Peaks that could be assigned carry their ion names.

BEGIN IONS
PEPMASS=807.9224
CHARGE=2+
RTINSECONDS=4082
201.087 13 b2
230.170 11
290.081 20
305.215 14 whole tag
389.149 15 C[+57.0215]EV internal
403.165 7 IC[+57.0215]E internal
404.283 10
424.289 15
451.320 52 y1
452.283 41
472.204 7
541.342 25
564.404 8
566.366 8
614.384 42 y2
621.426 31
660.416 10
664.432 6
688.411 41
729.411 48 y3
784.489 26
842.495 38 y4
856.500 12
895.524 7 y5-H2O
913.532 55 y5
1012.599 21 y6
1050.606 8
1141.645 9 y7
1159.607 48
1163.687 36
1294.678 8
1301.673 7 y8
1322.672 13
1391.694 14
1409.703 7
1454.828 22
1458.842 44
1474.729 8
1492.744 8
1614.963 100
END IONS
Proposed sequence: EAIC[+57.0215]EVALDYK[+304.2071]
Match confidence: 0.99
Competing matches: -
Molecular formula: C65[13C]7H116N14[15N]2O23S
Calculated monoisotopic mass: 1613.8295 Da
Precursor error: +0.4 ppm
Intensity explained: 36%
Bond coverage: 9 of 10
Stretches of unproven order: E1-A2

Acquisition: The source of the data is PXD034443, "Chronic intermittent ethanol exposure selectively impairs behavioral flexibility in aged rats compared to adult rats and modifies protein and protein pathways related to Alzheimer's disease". Sample from Rattus norvegicus. Sample details: material: hippocampus; time: young adult (8 weeks old at start); tmt mix: ethanol gavage and water gavage rats; fraction: 10. Peptides were produced with trypsin as the protease. Measured on Q Exactive HF.